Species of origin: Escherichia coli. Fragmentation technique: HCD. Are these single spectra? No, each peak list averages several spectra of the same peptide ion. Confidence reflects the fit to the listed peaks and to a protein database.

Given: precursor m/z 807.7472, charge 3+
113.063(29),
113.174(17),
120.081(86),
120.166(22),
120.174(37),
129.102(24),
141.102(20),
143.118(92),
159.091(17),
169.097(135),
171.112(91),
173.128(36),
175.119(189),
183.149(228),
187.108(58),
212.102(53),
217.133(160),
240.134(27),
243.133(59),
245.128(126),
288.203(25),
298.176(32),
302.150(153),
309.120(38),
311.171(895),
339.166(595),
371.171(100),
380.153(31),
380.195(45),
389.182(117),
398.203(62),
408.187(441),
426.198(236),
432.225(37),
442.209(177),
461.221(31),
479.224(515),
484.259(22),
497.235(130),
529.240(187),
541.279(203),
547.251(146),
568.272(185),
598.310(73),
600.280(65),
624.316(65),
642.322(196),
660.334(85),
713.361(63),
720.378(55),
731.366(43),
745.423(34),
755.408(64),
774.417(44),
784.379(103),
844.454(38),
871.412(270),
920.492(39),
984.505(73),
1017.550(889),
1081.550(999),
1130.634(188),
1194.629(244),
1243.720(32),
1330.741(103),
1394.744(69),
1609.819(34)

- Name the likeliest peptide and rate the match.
  Q(pyro)GAVSAAPFGSASILPISWM(ox)YIR
Reliability: 99%

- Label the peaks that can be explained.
  - 120.08: Imm-F
- 141.10: internal AP-CO
- 143.12: internal AV-CO
- 159.09: Imm-W
- 169.10: internal AP
- 171.11: internal AV
- 175.12: y1
- 187.11: internal VS
- 212.10: a3
- 217.13: internal PF-CO
- 240.13: internal AAP
- 245.13: internal PF
- 288.20: y2
- 298.18: internal PIS
- 302.15: internal PFG
- 311.17: a4
- 339.17: b4
- 389.18: internal PFGS
- 398.20: a5
- 408.19: b5-H2O
- 426.20: b5
- 479.22: b6-H2O
- 484.26: internal PISW
- 497.24: b6
- 541.28: y8(2+)
- 547.25: internal PFGSAS
- 568.27: b7
- 720.38: y5-CH4SO
- 784.38: y5
- 871.41: y6
- 920.49: y7-CH4SO
- 984.51: y7
- 1017.55: y8-CH4SO
- 1081.55: y8
- 1130.63: y9-CH4SO
- 1194.63: y9
- 1243.72: y10-CH4SO
- 1330.74: y11-CH4SO
- 1394.74: y11

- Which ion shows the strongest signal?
  The identity of the m/z 1081.550 peak is y8: the last 8 residues (PISWMYIR), charge 1+.

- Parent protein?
  Glycine dehydrogenase (decarboxylating) (gcvP, P33195), residues 749 to 771.

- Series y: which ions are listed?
  y1, y2, y5, y6, y7, y8, y9 and y11.